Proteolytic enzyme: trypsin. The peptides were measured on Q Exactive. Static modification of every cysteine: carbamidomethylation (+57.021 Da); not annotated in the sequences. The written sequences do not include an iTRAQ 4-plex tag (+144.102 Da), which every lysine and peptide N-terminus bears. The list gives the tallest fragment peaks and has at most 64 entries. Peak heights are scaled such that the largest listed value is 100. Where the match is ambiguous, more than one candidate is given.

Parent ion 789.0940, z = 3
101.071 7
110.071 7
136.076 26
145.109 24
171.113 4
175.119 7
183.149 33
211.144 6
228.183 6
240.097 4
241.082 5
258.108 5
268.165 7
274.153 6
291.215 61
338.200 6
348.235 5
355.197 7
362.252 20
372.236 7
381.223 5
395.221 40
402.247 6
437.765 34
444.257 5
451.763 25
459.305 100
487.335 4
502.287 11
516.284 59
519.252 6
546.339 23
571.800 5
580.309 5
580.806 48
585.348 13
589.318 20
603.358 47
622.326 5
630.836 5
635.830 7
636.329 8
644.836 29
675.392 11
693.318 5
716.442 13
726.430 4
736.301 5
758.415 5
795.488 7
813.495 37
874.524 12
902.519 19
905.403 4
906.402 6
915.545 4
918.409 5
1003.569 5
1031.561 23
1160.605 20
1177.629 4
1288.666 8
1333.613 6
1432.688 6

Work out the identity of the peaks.
291.215 [y1]; 362.252 [y2]; 459.305 [y3]; 603.358 [y5]; 716.442 [y6]; 813.495 [y7]; 274.153 [b1]; 675.392 [b3]; 338.200 [b3++]; 395.221 [b4++]; 902.519 [b5]; 451.763 [b5++]; 1031.561 [b6]; 516.284 [b6++]; 1160.605 [b7]; 580.806 [b7++]; 1288.666 [b8]; 644.836 [b8++]; 585.348 [y5-H2O]; 795.488 [y7-H2O]; 571.800 [b7-H2O++]; 635.830 [b8-H2O++]; 874.524 [a5]; 1003.569 [a6]; 171.113 [internal IG]; 183.149 [internal PI-CO]; 211.144 [internal PI]; 240.097 [internal EQ-H2O]; 258.108 [internal EQ]; 268.165 [internal PIG]; 355.197 [internal PIGS]; 402.247 [internal KE]; 101.071 [Imm-Q]; 136.076 [Imm-Y]; 145.109 [intact tag]; 636.329 [b8-H2O++ isotope]

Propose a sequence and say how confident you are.
#1 EKENLEEQYTPIGSPAK [0.99]

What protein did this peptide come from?
Patched domain-containing protein 3 (Ptchd3, Q0EEE2), residues 119 to 135.

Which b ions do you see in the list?
b1, b3, b4, b5, b6, b7 and b8.

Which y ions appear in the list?
y1, y2, y3, y5, y6 and y7.

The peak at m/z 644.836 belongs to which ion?
The peak at m/z 644.836 belongs to b8++, i.e. the first 8 residues (EKENLEEQ), charge 2+.